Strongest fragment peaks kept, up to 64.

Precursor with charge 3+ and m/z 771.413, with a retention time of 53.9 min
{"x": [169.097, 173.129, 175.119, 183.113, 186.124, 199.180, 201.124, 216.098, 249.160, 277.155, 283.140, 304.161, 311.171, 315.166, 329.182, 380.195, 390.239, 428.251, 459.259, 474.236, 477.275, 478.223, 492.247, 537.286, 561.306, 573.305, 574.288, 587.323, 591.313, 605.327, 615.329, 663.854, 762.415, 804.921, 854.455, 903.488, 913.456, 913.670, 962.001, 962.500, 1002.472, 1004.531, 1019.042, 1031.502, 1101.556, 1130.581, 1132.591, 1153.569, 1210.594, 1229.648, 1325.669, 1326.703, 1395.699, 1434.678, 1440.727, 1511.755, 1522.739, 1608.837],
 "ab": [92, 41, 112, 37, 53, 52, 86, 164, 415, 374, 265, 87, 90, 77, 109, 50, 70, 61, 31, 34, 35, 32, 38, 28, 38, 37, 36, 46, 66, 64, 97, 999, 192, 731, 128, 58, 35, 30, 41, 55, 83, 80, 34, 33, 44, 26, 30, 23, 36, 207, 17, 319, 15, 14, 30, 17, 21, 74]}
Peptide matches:
1) YIISQVPANPPQTAASLKEER	very strong, 99%
Modified residues: none | Formula: C102H166N28O33 | Theoretical neutral mass: 2311.2172 Da | Share of listed intensity explained: 82% | Backbone bonds with an ion: 13 of 20 | From protein: SKA complex subunit 3 (Ska3, Q8C263) | Protein positions: 165-185 | Taxon: Mus musculus | Order not fixed by the main ion series: Y1-I2, P7-N9, A14-L17, K18-E19
Ions assigned: 169.097 -> int(PA), 173.129 -> int(IS-CO), 175.119 -> y1, 183.113 -> int(IS-H2O), 201.124 -> int(IS), 216.098 -> int(SQ), 249.160 -> a2, 277.155 -> b2, 283.140 -> int(PAN), 304.161 -> y2, 315.166 -> int(SQV), 329.182 -> y5-NH3 2+, 380.195 -> int(PANP), 390.239 -> b3, 428.251 -> int(ISQV), 459.259 -> b4-H2O, 477.275 -> b4, 561.306 -> y4, 587.323 -> b5-H2O, 605.327 -> b5, 615.329 -> y11 2+, 663.854 -> y12 2+, 804.921 -> y15 2+, 854.455 -> y16 2+, 903.488 -> y8, 962.001 -> y18 2+, 962.500 -> y18 2+ M+1, 1004.531 -> y9, 1132.591 -> y10, 1229.648 -> y11, 1326.703 -> y12, 1608.837 -> y15

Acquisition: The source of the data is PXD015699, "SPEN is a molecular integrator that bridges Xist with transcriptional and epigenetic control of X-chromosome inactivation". Sample: Mus musculus. Sample conditions: material: nuclear extract; extract: GFP-trap immunoprecipitate. Protease used: trypsin. Precursors were fragmented using HCD; instrument: Q Exactive HF-X.